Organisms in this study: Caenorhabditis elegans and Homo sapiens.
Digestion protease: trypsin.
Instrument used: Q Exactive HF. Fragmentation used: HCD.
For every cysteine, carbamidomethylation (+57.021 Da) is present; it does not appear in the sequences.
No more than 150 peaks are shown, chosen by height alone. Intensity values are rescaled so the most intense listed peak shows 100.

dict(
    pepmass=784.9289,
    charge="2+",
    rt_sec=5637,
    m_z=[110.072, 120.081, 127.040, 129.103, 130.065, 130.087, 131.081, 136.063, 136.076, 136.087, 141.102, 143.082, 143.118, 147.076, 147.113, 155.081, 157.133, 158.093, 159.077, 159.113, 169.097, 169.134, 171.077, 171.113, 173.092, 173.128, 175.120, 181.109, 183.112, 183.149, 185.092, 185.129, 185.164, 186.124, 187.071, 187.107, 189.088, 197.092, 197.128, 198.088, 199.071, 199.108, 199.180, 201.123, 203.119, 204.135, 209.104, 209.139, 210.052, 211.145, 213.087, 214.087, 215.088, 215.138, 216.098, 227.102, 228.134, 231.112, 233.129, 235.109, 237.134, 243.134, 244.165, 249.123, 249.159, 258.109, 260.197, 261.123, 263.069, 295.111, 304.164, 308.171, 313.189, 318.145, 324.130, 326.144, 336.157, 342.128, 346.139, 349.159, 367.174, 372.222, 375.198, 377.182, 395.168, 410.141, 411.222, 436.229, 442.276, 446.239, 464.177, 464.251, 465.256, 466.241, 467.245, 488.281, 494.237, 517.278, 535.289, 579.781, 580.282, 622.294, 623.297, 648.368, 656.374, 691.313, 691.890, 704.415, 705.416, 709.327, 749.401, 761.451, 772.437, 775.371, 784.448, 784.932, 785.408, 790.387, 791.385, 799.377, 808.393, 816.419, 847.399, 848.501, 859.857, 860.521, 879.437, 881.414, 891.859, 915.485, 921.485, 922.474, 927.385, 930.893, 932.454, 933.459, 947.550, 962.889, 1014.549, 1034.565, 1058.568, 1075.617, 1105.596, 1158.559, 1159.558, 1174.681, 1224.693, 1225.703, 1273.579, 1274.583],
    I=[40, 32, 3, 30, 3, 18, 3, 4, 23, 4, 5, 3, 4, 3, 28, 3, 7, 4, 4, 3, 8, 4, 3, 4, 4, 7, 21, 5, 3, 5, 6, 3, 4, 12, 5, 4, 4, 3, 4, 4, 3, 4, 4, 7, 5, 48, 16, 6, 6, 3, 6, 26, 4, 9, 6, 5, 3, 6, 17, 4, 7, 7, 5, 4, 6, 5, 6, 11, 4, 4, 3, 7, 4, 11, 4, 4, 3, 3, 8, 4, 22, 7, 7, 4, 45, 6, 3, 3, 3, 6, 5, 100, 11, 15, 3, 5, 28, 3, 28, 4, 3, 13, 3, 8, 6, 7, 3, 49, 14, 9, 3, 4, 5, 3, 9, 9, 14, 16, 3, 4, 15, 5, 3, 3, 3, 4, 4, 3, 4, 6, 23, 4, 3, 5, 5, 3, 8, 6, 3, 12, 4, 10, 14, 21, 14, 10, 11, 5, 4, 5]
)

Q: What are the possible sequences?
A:
1. ADAHVQSVLLAPYGK: 0.99

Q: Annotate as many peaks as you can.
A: 147.113 y1, 204.135 y2, 464.251 y4, 535.289 y5, 648.368 y6, 761.451 y7, 860.521 y8, 947.550 y9, 1075.617 y10, 1174.681 y11, 656.374 y12(2+), 691.890 y13(2+), 749.401 y14(2+), 187.071 b2, 258.109 b3, 395.168 b4, 494.237 b5, 622.294 b6, 709.327 b7, 808.393 b8, 921.485 b9, 1034.565 b10, 1105.596 b11, 129.103 y1-H2O, 130.087 y1-NH3, 186.124 y2-H2O, 187.107 y2-NH3, 446.239 y4-H2O, 691.313 b7-H2O, 790.387 b8-H2O, 159.077 a2, 367.174 a4, 466.241 a5, 141.102 internal-AP-CO, 157.133 internal-LA-CO, 169.097 internal-AP, 181.109 internal-AH-CO, 185.129 internal-LA, 198.088 internal-QS-H2O, 209.104 internal-AH, 209.139 internal-HV-CO, 216.098 internal-QS, 228.134 internal-VQ, 233.129 internal-PY-CO, 237.134 internal-HV, 261.123 internal-PY, 308.171 internal-AHV, 318.145 internal-PYG, 324.130 internal-DAH, 436.229 internal-AHVQ, 110.072 immonium H, 136.076 immonium Y, 465.256 y4 isotope, 467.245 a5 isotope, 623.297 b6 isotope, 791.385 b8-H2O isotope

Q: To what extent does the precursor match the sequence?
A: Referenced to the computed m/z of 784.9252, the error is +4.7 ppm.

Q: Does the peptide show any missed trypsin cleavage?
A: There are none.